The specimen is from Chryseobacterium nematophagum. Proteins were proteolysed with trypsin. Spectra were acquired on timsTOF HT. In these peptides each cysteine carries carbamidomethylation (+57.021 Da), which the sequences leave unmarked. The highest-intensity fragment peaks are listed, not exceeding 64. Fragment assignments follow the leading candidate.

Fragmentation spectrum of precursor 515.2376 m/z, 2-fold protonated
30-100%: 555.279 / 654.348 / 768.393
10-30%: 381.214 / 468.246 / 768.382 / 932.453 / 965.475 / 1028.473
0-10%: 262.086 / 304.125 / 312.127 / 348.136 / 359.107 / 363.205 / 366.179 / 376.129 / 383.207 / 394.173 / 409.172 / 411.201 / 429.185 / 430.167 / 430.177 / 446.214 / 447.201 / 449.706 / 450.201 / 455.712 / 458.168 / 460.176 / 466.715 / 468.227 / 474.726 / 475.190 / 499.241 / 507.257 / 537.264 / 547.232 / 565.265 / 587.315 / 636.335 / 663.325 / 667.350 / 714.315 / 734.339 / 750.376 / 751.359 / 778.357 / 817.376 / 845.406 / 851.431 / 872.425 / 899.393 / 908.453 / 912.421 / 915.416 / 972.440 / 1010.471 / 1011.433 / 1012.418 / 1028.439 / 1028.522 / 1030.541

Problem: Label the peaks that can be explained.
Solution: y3 +FSK (381.214), y4 +S (468.246), y5 +S (555.279), y6 +V (654.348), y7 +N (768.393), y8 +M[Oxidation] (915.416), y9 +G (972.440), b3 +GGM[Oxidation] (262.086), b4 +N (376.129), y3-18 (363.205), y5-18 (537.264), y6-18 (636.335), y7-18 (750.376), y7-17 (751.359), y8-64 (851.431), y8-17(2+) (449.706), y9-64 (908.453), b4-17 (359.107), b5-64 (411.201), b5-17 (458.168), a4 (348.136), SSFS internal (409.172)

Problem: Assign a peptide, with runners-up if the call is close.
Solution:
1) GGM[Oxidation]NVSSFSK (prob. 0.99)

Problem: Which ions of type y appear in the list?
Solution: y3, y4, y5, y6, y7, y8 and y9.

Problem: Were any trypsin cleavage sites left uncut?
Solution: It has none.

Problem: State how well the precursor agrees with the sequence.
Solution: Expected m/z 515.2371; deviation +0.9 ppm.